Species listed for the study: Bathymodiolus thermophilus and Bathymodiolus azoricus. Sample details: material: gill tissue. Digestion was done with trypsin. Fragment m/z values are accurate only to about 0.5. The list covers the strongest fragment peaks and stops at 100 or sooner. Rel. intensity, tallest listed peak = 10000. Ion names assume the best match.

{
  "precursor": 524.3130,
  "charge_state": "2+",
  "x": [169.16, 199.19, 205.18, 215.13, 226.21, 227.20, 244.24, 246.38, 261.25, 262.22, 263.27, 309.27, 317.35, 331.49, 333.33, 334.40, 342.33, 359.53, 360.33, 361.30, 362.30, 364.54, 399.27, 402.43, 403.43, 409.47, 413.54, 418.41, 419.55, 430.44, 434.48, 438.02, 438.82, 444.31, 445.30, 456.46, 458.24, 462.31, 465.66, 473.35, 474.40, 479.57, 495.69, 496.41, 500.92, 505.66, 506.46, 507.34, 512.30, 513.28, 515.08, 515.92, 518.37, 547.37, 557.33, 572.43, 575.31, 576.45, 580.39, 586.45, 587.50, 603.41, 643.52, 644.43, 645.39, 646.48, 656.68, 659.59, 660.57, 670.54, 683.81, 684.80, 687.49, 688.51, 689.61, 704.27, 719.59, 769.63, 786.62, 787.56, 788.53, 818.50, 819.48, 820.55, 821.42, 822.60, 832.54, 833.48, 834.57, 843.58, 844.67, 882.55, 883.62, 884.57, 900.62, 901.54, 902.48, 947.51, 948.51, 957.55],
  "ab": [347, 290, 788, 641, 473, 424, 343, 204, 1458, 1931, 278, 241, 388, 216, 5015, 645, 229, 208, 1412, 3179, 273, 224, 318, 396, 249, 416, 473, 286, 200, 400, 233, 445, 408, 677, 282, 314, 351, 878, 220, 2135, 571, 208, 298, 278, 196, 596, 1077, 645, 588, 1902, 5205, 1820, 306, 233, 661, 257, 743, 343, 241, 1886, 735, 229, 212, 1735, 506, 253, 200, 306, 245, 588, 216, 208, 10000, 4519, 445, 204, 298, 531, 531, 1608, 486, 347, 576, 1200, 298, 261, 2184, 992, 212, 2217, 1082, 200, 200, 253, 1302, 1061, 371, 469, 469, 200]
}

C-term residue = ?
That is lysine (K).

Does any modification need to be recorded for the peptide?
No, nothing to report.

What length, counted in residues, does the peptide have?
Length: 10 residues.

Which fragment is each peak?
261.25 y2 +NK
360.33 y3 +V
473.35 y4 +L
586.45 y5 +L
687.49 y6 +T
786.62 y7 +V
843.58 y8 +G
900.62 y9 +G
205.18 b2 +FG
262.22 b3 +G
361.30 b4 +V
462.31 b5 +T
575.31 b6 +L
787.56 b8 +LV
342.33 y3-H2O
444.31 b5-H2O
884.57 b9-NH3
333.33 a4
515.08 parent-H2O++
362.30 b4 M+1
445.30 b5-H2O M+1
474.40 y4 M+1
576.45 b6 M+1
587.50 y5 M+1
788.53 b8 M+1
844.67 y8 M+1

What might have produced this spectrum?
FGGVTLLVNK, probability 0.99

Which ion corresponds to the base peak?
Assignment for m/z 687.49: y6, i.e. the last 6 residues (TLLVNK), charge 1+.

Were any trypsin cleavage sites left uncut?
No missed sites.

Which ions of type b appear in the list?
b2, b3, b4, b5, b6 and b8.